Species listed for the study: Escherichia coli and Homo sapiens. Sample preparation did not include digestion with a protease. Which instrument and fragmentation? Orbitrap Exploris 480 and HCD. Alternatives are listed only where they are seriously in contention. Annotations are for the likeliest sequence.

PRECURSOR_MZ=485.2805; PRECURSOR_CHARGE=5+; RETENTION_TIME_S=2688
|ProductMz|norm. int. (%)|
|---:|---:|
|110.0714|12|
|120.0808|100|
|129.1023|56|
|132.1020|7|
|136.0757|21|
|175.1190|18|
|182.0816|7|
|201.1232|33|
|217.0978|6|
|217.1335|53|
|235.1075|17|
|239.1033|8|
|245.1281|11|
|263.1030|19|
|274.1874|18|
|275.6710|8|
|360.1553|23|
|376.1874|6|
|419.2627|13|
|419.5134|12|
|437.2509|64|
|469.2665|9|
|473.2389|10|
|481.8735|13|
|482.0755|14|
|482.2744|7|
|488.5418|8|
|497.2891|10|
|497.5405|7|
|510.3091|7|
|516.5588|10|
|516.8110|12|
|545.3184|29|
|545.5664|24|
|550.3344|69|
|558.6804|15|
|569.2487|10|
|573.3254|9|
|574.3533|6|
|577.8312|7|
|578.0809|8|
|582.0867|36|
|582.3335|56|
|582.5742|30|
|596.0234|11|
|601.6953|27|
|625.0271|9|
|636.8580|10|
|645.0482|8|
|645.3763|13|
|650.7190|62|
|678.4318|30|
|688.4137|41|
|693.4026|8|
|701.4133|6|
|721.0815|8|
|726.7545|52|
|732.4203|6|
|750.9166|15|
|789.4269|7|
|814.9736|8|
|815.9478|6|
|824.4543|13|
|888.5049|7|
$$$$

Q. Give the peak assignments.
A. immonium F (120.08), y4 (550.33), y3 (437.25), y15³⁺ (650.72), a2 (217.13), y17³⁺ (726.75), y16³⁺ (688.41), y5 (678.43), y14³⁺ (601.70), b3 (360.16), immonium Y (136.08), internal-FD (263.10), y2 (274.19), y1 (175.12), internal-FD-CO (235.11), y13³⁺ (558.68), parent-NH3⁵⁺+i (482.08), parent-NH3⁵⁺ (481.87), b2 (245.13), b4 (473.24), y4²⁺ (275.67), y8²⁺ (510.31), parent-NH3⁵⁺+2i (482.27), y9²⁺ (574.35), internal-FDL (376.19)

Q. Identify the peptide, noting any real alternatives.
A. PFDLFENRKKKNNIKLYVR
Match probability: 99%

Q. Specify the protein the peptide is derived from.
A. Heat shock protein HSP 90-alpha (HSP90AA1, P07900, Homo sapiens), residues 348 to 366.

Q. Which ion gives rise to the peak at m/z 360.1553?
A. Assignment for m/z 360.1553: b3, i.e. the first 3 residues (PFD), charge 1+.

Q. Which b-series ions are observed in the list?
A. b2, b3 and b4.

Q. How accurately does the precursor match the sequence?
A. Theoretical m/z = 485.2802, thus error = +0.7 ppm.